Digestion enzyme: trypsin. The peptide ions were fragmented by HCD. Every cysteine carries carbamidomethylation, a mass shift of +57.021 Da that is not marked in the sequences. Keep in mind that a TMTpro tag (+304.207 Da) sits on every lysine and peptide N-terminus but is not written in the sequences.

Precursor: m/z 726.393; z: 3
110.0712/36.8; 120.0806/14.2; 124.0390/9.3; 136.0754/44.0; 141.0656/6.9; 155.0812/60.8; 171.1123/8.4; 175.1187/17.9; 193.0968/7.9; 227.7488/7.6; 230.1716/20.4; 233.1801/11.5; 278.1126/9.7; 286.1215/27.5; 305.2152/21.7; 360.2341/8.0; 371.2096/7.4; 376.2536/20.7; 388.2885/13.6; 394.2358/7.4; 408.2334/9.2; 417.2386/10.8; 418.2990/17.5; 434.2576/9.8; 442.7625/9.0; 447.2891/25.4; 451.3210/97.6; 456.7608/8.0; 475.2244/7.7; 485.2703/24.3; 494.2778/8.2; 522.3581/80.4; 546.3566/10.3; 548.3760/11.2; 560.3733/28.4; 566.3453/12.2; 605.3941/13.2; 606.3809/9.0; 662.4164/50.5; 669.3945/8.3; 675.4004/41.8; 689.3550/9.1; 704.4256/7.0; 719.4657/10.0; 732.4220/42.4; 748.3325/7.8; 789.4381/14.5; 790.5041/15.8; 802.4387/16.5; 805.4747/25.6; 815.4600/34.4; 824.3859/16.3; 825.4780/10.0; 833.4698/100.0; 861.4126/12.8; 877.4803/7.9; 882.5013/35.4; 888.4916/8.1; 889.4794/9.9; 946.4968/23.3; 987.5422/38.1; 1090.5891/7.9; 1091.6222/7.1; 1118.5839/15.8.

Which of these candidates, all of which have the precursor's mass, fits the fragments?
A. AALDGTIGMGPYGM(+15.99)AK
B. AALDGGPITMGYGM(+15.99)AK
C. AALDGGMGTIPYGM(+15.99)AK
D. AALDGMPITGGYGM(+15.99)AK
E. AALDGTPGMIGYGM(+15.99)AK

E - AALDGTPGMIGYGM(+15.99)AK.

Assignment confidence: 99%
Assignments: 833.47 -> b6, 451.32 -> y1, 522.36 -> y2, 155.08 -> PG internal, 662.42 -> y4-64, 136.08 -> Imm-Y, 732.42 -> b5, 675.40 -> b4, 987.54 -> b8, 882.50 -> y6-64, 815.46 -> b6-18, 560.37 -> b3, 286.12 -> PGM internal, 805.47 -> a6, 447.29 -> b2, 946.50 -> y6, 305.22 -> whole tag, 376.25 -> b1, 1118.58 -> b9, 605.39 -> y3-64, 825.48 -> y5-64, 889.48 -> y5, 278.11 -> GYG internal, 171.11 -> IG internal, 669.39 -> y3, 1090.59 -> a9, 704.43 -> a5